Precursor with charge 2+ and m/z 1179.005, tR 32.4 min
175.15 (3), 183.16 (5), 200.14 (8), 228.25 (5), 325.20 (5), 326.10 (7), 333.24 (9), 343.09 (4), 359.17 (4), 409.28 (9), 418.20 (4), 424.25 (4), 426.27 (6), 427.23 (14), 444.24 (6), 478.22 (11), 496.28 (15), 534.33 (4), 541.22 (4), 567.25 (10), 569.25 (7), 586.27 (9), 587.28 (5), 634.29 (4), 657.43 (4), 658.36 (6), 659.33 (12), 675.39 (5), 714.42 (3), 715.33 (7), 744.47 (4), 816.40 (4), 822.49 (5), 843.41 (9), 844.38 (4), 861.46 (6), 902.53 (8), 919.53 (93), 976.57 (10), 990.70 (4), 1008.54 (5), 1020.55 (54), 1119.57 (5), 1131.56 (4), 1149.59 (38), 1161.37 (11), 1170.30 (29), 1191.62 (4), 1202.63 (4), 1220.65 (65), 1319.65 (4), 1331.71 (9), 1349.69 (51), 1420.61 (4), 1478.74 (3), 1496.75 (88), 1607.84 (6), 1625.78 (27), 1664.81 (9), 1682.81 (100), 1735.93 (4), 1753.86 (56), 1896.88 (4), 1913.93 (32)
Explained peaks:
  175.15 y1
  333.24 y3
  496.28 y4
  659.33 y5
  822.49 y6
  919.53 y7
  1020.55 y8
  1149.59 y9
  1220.65 y10
  1349.69 y11
  1496.75 y12
  1625.78 y13
  1682.81 y14
  1753.86 y15
  1913.93 y16
  343.09 b3
  444.24 b4
  675.39 b6
  861.46 b8
  1008.54 b9
  478.22 y4-18
  902.53 y7-17
  1131.56 y9-18
  1202.63 y10-18
  1331.71 y11-18
  1478.74 y12-18
  1607.84 y13-18
  1664.81 y14-18
  1735.93 y15-18
  1896.88 y16-17
  325.20 b3-18
  326.10 b3-17
  426.27 b4-18
  427.23 b4-17
  586.27 b5-18
  657.43 b6-18
  658.36 b6-17
  714.42 b7-18
  715.33 b7-17
  843.41 b8-18
  1119.57 b10-18
  1191.62 b11-17
  1319.65 b12-18
  1420.61 b13-18
  200.14 a2
  1170.30 p-18^2+
Candidate peptides:
1. QVDTC[+57.0215]AGEFEAETPYYYSAR	99%
Monoisotopic mass: 2355.9954 Da
Matched intensity: 89%
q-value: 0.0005
Residues the ladder does not order: Q1-D3, S18-A19

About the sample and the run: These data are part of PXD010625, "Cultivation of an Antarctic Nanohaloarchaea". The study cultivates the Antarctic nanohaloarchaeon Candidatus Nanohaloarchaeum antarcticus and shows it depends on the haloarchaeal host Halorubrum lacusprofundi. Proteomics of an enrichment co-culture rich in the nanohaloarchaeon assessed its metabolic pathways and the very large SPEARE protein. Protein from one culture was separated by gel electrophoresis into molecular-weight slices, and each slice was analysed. The sample: run type: fraction series; organism: Candidatus Nanohaloarchaeum antarcticus with Halorubrum lacusprofundi (enrichment co-culture); material: cells (whole cell protein extract); extract: SDS-PAGE gel slice, in-gel trypsin digest; fraction: gel slice 175-315 kDa. The sample was digested using trypsin. The data come from Orbitrap Fusion Lumos. Fragment masses are of low resolution, good to about 0.5 m/z.